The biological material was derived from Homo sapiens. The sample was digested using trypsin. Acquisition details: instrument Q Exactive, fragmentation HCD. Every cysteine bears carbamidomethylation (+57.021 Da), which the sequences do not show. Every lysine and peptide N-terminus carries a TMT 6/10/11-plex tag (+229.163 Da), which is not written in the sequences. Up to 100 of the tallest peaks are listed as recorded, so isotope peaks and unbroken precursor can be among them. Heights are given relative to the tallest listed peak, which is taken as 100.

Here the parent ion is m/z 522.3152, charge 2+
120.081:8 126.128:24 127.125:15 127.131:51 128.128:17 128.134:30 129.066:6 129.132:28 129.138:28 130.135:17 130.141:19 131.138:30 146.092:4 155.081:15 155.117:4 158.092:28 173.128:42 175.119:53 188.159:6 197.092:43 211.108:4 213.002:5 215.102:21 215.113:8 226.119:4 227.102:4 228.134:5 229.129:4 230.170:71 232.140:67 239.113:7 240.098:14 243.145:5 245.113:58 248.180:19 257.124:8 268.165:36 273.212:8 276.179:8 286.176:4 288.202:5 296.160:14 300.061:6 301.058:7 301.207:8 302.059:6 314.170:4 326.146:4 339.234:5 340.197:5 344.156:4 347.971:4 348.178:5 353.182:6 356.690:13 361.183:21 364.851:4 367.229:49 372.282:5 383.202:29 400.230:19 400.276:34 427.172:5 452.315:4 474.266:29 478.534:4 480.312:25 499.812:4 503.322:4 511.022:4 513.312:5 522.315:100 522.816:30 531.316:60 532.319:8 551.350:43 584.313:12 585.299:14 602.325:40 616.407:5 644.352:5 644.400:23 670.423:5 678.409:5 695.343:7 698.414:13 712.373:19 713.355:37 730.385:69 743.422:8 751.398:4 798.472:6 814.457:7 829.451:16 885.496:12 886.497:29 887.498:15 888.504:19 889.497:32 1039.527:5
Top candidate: AVMLPGAR (99%)
Modifications: only the fixed ones
Molecular formula: C43[13C]4H83N12[15N]O11S
Mass error: -0.2 ppm
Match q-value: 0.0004
Measured neutral mass: 1042.616 Da
Order not fixed by the main ion series: P5-G6
Peak labels:
m/z 126.128: reporter ion
m/z 127.125: reporter ion
m/z 127.131: reporter ion
m/z 128.128: reporter ion
m/z 128.134: reporter ion
m/z 129.132: reporter ion
m/z 129.138: reporter ion
m/z 130.135: reporter ion
m/z 130.141: reporter ion
m/z 131.138: reporter ion
m/z 158.092: y1-NH3
m/z 175.119: y1
m/z 226.119: internal PGA
m/z 229.129: y2-NH3
m/z 230.170: intact tag
m/z 268.165: internal LPG
m/z 273.212: a1
m/z 301.207: b1
m/z 314.170: y6-NH3(2+)
m/z 372.282: a2
m/z 383.202: y4-NH3
m/z 400.230: y4
m/z 400.276: b2
m/z 503.322: a3
m/z 513.312: y5
m/z 522.315: precursor(2+)
m/z 522.816: precursor(2+) 13C
m/z 531.316: b3
m/z 532.319: b3 13C
m/z 616.407: a4
m/z 644.352: y6
m/z 644.400: b4
m/z 743.422: y7
m/z 798.472: b6